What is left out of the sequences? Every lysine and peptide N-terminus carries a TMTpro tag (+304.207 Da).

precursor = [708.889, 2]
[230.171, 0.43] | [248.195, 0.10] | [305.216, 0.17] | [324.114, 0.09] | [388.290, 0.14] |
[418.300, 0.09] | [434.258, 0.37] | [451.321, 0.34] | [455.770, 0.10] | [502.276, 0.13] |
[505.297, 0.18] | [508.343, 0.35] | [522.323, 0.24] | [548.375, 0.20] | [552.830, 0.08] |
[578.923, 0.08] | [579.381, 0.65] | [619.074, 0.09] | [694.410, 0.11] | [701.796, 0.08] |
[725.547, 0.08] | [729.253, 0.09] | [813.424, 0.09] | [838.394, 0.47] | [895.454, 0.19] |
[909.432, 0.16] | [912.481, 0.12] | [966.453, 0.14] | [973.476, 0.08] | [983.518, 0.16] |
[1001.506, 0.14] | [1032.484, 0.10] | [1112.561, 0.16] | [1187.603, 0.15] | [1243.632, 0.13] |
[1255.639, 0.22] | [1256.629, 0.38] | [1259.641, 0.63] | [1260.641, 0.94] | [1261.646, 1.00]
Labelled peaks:
- 451.321: y1 +K
- 508.343: y2 +G
- 579.381: y3 +A
- 983.518: y6 +EM[Oxidation]Q
- 434.258: b1 +E
- 838.394: b4 +EM[Oxidation]Q
- 909.432: b5 +A
- 966.453: b6 +G
- 305.216: tag ion
Leading candidate: EEM[Oxidation]QAGK
Confidence: 0.95
Modified residues: oxidation on M3; Theoretical neutral mass: 1415.7576 Da; Intensity explained: 30%; Bonds covered: 4 of 6; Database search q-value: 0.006; Protein: CCR4-NOT transcription complex subunit 4 (Cnot4, Q8BT14); Location: 226-232; Observed mass: 1415.763 Da

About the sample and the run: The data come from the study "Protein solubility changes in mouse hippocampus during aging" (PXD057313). The sample was taken from Mus musculus. Experimental condition: run type: fraction series; material: hippocampus; fraction: 40. The enzyme used for digestion was trypsin. Instrument: Orbitrap Exploris 480 (fragmentation by HCD).